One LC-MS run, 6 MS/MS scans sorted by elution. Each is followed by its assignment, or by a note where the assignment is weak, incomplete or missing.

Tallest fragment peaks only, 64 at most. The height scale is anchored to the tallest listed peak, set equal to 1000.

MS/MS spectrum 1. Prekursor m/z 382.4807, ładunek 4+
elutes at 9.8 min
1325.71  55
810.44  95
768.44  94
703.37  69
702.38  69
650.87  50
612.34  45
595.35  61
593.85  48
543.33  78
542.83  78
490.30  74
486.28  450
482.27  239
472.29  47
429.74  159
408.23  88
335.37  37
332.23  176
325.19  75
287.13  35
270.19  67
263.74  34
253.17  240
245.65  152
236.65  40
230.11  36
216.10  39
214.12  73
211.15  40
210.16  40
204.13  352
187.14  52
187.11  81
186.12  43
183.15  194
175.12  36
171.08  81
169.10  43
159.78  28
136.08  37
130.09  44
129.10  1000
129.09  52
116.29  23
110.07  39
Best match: KVNTLIRPDGTKK(cam) (confidence 70%); KVNTLIRPDGTK(cam)K (confidence 5%)
What each peak is (top candidate):
y(8)²⁺	486.28
y(1)	204.13
int(IRPD)	482.27
y(2)	332.23
y(7)²⁺	429.74
y(4)²⁺	245.65
y(1)-NH3	187.11
y(9)²⁺+i	543.33
y(9)²⁺	542.83
b(3)-NH3	325.19
y(4)	490.30
y(6)	702.38
y(4)-H2O	472.29
y(1)-H2O	186.12
y(4)-H2O²⁺	236.65
b(2)-H2O	210.16
b(2)-NH3	211.15

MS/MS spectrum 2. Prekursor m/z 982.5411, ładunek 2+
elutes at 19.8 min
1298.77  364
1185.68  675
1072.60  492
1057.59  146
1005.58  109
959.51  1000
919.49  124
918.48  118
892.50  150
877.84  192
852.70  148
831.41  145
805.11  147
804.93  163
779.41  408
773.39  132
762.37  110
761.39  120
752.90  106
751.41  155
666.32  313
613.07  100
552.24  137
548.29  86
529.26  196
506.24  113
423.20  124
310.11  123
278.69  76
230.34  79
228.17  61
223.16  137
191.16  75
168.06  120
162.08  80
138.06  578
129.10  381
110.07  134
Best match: VKEGDHIIIGQC(cam)R(me)PLSK (confidence 20%); VKEGDHLIIGQC(cam)R(me)PLSK (confidence 20%)
What each peak is (top candidate):
y(8)	959.51
y(10)	1185.68
y(9)	1072.60
b(7)	779.41
y(1)-H2O	129.10
y(11)	1298.77
b(6)	666.32
b(5)	529.26
b(8)	892.50
immonium H	110.07
int(GDHI)	423.20
int(GDH)	310.11
b(7)-H2O	761.39
b(7)-NH3	762.37
b(9)	1005.58
b(2)	228.17

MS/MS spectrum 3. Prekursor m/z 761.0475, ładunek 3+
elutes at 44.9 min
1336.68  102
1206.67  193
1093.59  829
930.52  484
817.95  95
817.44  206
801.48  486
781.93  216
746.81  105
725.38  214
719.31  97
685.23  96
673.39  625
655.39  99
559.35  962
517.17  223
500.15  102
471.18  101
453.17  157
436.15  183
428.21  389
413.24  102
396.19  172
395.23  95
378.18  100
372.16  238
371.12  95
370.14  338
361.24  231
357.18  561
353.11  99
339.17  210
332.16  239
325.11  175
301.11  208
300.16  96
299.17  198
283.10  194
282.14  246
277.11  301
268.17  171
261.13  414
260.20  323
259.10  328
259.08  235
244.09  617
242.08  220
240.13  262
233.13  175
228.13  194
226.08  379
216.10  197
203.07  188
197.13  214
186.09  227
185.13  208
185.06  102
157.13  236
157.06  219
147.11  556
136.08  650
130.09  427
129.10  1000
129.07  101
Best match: SN(deam)GQM(ox)LAINEIYEKNPTTIK (confidence 98%)
Theoretical neutral mass: 2280.1308 Da; Share of listed intensity explained: 79%; Cleavages seen: 13 of 19
What each peak is:
y(1)-H2O	129.10
y(5)	559.35
y(9)	1093.59
immonium Y	136.08
y(6)	673.39
int(NE)	244.09
int(INE)	357.18
y(1)	147.11
y(7)	801.48
y(8)	930.52
y(1)-NH3	130.09
int(M(ox)L)	261.13
int(AINE)	428.21
int(NE-H2O)	226.08
b(4)-H2O	370.14
y(2)	260.20
int(PTT-H2O)	282.14
int(M(ox)LA)	332.16
int(LA-CO)	157.13
y(3)	361.24
int(GQ)	186.09
b(5)-H2O	517.17
b(3)-H2O	242.08
y(13)²⁺	781.93
y(12)²⁺	725.38
int(INE-H2O)	339.17
int(N(deam)GQ)	301.11
int(LA)	185.13
y(14)²⁺	817.44
int(AIN)	299.17
int(NE-CO)	216.10
int(IN)	228.13
y(10)	1206.67
b(2)	203.07
int(M(ox)L-CO)	233.13
b(2)-H2O	185.06
int(PTTI)	413.24
b(5)-CH4SO	471.18
y(6)-H2O	655.39
b(7)	719.31
int(PTT)	300.16
b(4)-NH3	371.12

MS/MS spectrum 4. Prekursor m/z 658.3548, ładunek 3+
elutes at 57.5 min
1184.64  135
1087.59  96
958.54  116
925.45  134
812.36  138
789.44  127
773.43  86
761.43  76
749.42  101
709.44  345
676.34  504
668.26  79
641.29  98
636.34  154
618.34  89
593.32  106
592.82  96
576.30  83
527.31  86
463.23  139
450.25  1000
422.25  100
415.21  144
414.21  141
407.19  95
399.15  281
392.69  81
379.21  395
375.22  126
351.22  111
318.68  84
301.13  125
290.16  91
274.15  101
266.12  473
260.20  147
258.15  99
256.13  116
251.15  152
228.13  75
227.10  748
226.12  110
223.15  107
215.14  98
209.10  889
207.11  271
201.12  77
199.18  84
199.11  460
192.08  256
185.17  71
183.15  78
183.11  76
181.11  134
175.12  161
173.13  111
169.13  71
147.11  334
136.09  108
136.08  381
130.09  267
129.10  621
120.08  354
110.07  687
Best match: AHGLAPEIPEDLYH(cam)LIK (confidence 50%); AHGLAPEIPED(cam)LYHLIK (confidence 20%)
What each peak is (top candidate):
b(5)	450.25
b(2)	209.10
int(PE)	227.10
immonium H	110.07
y(1)-H2O	129.10
b(7)	676.34
b(3)	266.12
int(PE-CO)	199.11
b(4)	379.21
immonium Y	136.08
y(1)	147.11
y(1)-NH3	130.09
y(2)	260.20
int(PEDLYH(cam))	812.36
y(9)	1184.64
a(2)	181.11
b(8)	789.44
y(7)	958.54
a(4)	351.22
y(9)²⁺+i	593.32
b(6)²⁺	274.15
y(6)²⁺	422.25
y(9)²⁺	592.82
y(8)	1087.59
a(8)	761.43

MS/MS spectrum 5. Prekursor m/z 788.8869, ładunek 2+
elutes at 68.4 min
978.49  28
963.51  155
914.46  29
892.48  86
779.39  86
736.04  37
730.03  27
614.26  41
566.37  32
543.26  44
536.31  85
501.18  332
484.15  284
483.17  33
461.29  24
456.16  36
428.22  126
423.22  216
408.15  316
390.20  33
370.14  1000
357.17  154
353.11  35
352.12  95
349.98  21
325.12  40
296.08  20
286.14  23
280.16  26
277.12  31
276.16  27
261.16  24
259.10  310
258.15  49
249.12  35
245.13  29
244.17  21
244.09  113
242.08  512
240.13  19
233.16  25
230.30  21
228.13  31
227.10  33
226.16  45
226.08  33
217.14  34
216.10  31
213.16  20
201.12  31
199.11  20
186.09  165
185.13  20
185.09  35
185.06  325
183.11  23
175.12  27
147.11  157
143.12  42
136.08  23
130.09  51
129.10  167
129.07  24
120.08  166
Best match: SN(-nh3)GQMLAINEIFEK (confidence 70%)
What each peak is:
b(4)	370.14
b(3)	242.08
b(5)	501.18
b(2)	185.06
b(5)-NH3	484.15
y(3)	423.22
y(1)-H2O	129.10
immonium F	120.08
int(GQ)	186.09
y(1)	147.11
y(8)	963.51
int(INE)	357.17
int(AINE)	428.22
int(NE)	244.09
b(4)-H2O	352.12
y(6)	779.39
y(7)	892.48
y(4)	536.31
y(1)-NH3	130.09
y(2)-H2O	258.15
b(6)	614.26
int(FE-CO)	249.12
b(4)-NH3	353.11
int(ML-CO)	217.14
b(5)-H2O	483.17
int(NE-H2O)	226.08
int(EIF)	390.20
int(NE-CO)	216.10
int(FE)	277.12
int(IN)	228.13
int(ML)	245.13
y(2)	276.16
int(IF-CO)	233.16
int(IF)	261.16
int(LA)	185.13

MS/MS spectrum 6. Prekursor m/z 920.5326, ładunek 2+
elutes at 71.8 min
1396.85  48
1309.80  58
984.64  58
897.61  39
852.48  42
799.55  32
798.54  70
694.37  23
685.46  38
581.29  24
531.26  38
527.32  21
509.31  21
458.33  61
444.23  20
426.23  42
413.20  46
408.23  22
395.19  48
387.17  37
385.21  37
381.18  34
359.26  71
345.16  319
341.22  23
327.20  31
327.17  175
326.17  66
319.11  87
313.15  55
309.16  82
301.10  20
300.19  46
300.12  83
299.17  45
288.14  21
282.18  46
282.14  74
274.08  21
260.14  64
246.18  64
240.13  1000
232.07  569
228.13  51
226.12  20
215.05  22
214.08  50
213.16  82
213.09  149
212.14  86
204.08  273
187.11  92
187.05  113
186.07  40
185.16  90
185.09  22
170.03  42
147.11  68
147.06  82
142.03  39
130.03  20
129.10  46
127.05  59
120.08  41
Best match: GC(pam)IVSPDLSVLNLVIVK (confidence 75%)
What each peak is:
b(2)	232.07
b(3)	345.16
a(2)	204.08
int(SPD)	300.12
y(3)	359.26
y(7)	798.54
y(1)	147.11
int(PDL)	326.17
y(2)	246.18
y(4)	458.33
y(12)	1309.80
y(9)	984.64
y(13)	1396.85
y(1)-H2O	129.10
int(IVS)	300.19
int(IVS-H2O)	282.18
int(SPDL)	413.20
y(8)	897.61
b(5)	531.26
y(6)	685.46
int(VLN)	327.20
int(LNL)	341.22
b(4)	444.23

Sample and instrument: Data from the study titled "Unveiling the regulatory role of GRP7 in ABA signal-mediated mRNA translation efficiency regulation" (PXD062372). This sample is of Arabidopsis thaliana origin. Sample details: material: seedlings, 3 days old; strain: Col-0; genotype: pACTIN2::FLAG-eL18y transgenic; extract: anti-FLAG immunoprecipitate; method: in-gel digest, nanoLC-MS/MS Q Exactive. The proteins were cleaved with trypsin. Tandem mass spectra were obtained by HCD.